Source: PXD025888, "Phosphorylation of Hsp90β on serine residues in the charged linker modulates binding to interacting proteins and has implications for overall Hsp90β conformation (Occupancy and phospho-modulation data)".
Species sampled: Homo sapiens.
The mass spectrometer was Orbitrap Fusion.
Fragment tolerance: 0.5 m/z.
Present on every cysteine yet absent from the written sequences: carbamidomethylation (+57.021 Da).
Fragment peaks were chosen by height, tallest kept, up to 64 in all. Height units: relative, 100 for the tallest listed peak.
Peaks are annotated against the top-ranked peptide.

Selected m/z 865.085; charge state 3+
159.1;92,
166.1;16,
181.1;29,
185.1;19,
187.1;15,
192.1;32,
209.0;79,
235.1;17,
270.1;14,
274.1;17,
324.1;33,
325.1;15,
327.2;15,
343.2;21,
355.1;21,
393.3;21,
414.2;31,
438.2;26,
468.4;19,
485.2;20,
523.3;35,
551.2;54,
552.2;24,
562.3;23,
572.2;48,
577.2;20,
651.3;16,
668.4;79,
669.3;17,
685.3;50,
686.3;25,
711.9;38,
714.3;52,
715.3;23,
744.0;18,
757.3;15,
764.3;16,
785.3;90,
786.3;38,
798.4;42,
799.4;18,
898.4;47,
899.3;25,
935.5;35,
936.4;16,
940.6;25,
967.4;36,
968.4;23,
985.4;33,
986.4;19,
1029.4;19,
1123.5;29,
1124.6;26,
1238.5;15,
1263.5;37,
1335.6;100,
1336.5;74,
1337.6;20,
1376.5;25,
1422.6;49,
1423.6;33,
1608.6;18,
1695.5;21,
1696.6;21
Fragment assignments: 159.1 Imm-W; 181.1 a2+; 209.0 b2+; 270.1 y2+; 324.1 b3+; 327.2 y3+; 343.2 y7++; 393.3 b8++; 414.2 y4+; 438.2 b5+; 468.4 y9++; 485.2 y5+; 523.3 a6+; 551.2 b6+; 552.2 b6+ 13C; 562.3 y11++; 572.2 y6+; 668.4 y13++; 685.3 y7+; 686.3 y7+ 13C; 711.9 y14++; 714.3 b7+; 715.3 b7+ 13C; 757.3 a8+ or y22+++; 785.3 b8+; 786.3 b8+ 13C; 798.4 y8+; 799.4 y8+ 13C; 898.4 b9+ or b17++; 935.5 y9+; 936.4 y9+ 13C; 940.6 y18++; 967.4 b10-H2O+; 968.4 b10-H2O+ 13C; 985.4 b10+; 986.4 b10+ 13C; 1123.5 y11+; 1124.6 y11+ 13C; 1238.5 y12+; 1335.6 y13+; 1336.5 y13+ 13C; 1422.6 y14+; 1423.6 y14+ 13C; 1608.6 y15+
Match: AHDGGIYAISWSPDSTHLLSASGDK[Label:13C(6)15N(2)]
Certainty: secure, 99%
Mods: a heavy SILAC label on K25 | Formula: C107[13C]6H169N29[15N]2O39 | Backbone bonds with an ion: 19 of 24 | Protein's organism: Homo sapiens | Residues the ladder does not order: A1-H2, I9-S10, S15-T16, D24-K25